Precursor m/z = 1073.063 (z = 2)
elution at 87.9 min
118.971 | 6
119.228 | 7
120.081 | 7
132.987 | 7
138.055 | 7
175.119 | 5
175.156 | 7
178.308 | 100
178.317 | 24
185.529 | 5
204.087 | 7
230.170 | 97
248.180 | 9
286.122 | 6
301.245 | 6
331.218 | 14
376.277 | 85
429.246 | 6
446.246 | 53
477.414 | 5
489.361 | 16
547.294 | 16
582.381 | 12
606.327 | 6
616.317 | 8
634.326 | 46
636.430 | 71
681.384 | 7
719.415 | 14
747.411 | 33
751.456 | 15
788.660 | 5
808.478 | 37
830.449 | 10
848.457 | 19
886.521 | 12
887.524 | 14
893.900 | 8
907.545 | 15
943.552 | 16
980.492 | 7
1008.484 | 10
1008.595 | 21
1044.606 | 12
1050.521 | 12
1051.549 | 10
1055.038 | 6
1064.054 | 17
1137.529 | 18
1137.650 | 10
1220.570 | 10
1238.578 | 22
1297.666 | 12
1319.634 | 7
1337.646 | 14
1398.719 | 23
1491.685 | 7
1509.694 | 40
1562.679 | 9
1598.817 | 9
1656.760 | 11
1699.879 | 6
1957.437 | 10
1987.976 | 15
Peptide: [+229.1629]-TDTSITC[+57.0215]ETVGDFIK[+229.1629] [99%]
Modifications: a TMT 6/10/11-plex tag on the N-terminus, carbamidomethylation on C7 and a TMT 6/10/11-plex tag on K15; Bonds covered: 14 of 14; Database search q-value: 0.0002; Order not fixed by the main ion series: none
Ions assigned:
imm. F: 120.081
whole tag: 230.170
b1: 331.218
y1: 376.277
b2: 446.246
y2: 489.361
b3: 547.294
a4: 606.327
b4-H2O: 616.317
b4: 634.326
y3: 636.430
a5: 719.415
b5: 747.411
y4: 751.456
y5: 808.478
b6-H2O: 830.449
b6: 848.457
y6: 907.545
a7: 980.492
b7: 1008.484
y7: 1008.595
prec-H2O 2+: 1064.054
b8: 1137.529
b9-H2O: 1220.570
b9: 1238.578
y9: 1297.666
b10-H2O: 1319.634
b10: 1337.646
y10: 1398.719
b12-H2O: 1491.685
b12: 1509.694
b13: 1656.760
y13: 1699.879

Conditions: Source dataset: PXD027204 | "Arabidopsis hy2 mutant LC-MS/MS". In terms of species, the sample is from Arabidopsis thaliana. Sample conditions: strain: Col-4; material: seedlings; genotype: wild type; medium: half-strength Murashige and Skoog, 1% sucrose, agar; fraction: 5. Protease for the digest: trypsin. How were the spectra acquired? On Orbitrap Fusion Lumos, using HCD.